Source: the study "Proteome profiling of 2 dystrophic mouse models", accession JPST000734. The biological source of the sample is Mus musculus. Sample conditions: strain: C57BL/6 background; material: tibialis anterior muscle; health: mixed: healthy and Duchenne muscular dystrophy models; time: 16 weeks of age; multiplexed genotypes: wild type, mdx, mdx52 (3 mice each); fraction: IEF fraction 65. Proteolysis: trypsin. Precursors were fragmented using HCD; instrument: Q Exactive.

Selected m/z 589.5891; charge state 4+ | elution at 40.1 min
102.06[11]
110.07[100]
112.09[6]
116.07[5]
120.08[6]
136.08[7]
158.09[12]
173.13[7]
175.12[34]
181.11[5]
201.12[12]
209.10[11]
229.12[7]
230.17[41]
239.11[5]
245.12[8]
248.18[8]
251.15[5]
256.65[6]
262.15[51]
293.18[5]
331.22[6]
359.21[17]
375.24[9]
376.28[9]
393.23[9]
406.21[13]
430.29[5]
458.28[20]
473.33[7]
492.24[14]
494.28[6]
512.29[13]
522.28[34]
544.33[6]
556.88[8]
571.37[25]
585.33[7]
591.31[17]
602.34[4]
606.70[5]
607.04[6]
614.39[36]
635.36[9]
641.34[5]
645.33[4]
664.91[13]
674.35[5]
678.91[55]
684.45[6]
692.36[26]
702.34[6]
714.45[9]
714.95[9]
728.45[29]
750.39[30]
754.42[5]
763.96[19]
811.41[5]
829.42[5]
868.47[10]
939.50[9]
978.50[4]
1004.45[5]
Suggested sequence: [TMT6plex]-EVIIAK[TMT6plex]DEVAHTVTESR, confident, 99%
Mods: a TMT 6/10/11-plex tag on the N-terminus and a TMT 6/10/11-plex tag on K6
Elemental formula: C97[13C]8H177N25[15N]2O33
Precursor mass error: +2.6 ppm
Matched intensity: 71%
Backbone bonds with an ion: 14 of 16
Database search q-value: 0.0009
Observed mass: 2354.327 Da
Order not fixed by the main ion series: A5-K6, T14-E15
Marked peaks: 102.06 [imm E]; 110.07 [imm H]; 112.09 [imm R-NH3]; 158.09 [y1-NH3]; 173.13 [internal TV-CO]; 175.12 [y1]; 181.11 [internal AH-CO]; 201.12 [internal TV]; 209.10 [internal AH]; 229.12 [internal EV]; 230.17 [whole tag]; 239.11 [internal HT]; 245.12 [y2-NH3]; 262.15 [y2]; 331.22 [a1]; 359.21 [b1]; 406.21 [y7-H2O^2+]; 430.29 [a2]; 458.28 [b2]; 492.24 [y4]; 544.33 [internal AK[TMT6plex]D]; 556.88 [b6^2+]; 571.37 [b3]; 585.33 [p-NH3^4+]; 591.31 [y5]; 602.34 [internal K[TMT6plex]DE]; 614.39 [b7^2+]; 674.35 [y6-H2O]; 678.91 [b8^2+]; 684.45 [b4]; 692.36 [y6]; 728.45 [b9^2+]; 763.96 [b10^2+]; 811.41 [y7-H2O]; 829.42 [y7]